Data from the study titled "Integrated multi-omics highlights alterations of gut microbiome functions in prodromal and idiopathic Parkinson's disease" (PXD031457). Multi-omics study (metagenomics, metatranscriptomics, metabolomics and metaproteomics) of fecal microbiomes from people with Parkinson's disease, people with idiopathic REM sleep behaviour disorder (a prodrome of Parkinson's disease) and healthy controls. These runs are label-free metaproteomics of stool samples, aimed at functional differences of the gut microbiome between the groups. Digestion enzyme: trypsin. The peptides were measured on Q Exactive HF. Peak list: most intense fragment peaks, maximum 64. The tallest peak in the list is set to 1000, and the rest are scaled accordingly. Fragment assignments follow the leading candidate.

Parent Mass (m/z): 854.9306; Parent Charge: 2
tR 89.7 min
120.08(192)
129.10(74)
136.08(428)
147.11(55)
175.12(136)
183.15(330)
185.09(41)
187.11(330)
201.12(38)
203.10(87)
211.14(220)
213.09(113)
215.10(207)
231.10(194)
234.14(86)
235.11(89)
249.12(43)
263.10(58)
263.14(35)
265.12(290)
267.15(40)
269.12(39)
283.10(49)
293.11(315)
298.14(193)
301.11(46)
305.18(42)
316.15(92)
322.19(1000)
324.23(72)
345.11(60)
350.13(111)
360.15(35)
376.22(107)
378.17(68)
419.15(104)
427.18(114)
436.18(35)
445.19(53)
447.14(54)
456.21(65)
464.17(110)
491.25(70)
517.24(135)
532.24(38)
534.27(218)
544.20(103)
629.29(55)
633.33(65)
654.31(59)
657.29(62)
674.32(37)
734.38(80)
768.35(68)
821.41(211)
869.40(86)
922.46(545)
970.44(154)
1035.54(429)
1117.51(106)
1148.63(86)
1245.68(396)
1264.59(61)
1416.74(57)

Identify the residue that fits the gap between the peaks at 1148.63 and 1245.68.
The gap amounts to 97.05; the matching residue is proline (P) at residue mass 97.05.

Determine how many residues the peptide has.
The peptide is 15 residues long.

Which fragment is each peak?
imm F at 120.08 | imm Y at 136.08 | y1 at 175.12 | internal PI-CO at 183.15 | internal PD-CO at 185.09 | internal TV at 201.12 | internal PI at 211.14 | internal PD at 213.09 | internal DF-CO at 235.11 | internal DF at 263.10 | a2 at 265.12 | internal GNP at 269.12 | internal EGN-H2O at 283.10 | b2 at 293.11 | internal EGN at 301.11 | y2 at 322.19 | internal PII at 324.23 | b3 at 350.13 | internal PDF at 360.15 | a4 at 436.18 | b4 at 464.17 | y4-NH3 at 517.24 | y4 at 534.27 | b5-NH3 at 544.20 | y5 at 633.33 | b6-NH3 at 657.29 | b6 at 674.32 | y6 at 734.38 | y7 at 821.41 | y8 at 922.46 | y9 at 1035.54 | y10 at 1148.63 | y11 at 1245.68 | y13 at 1416.74

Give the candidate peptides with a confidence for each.
YEGNPIITSTVPDFR
Chance of being right: 99%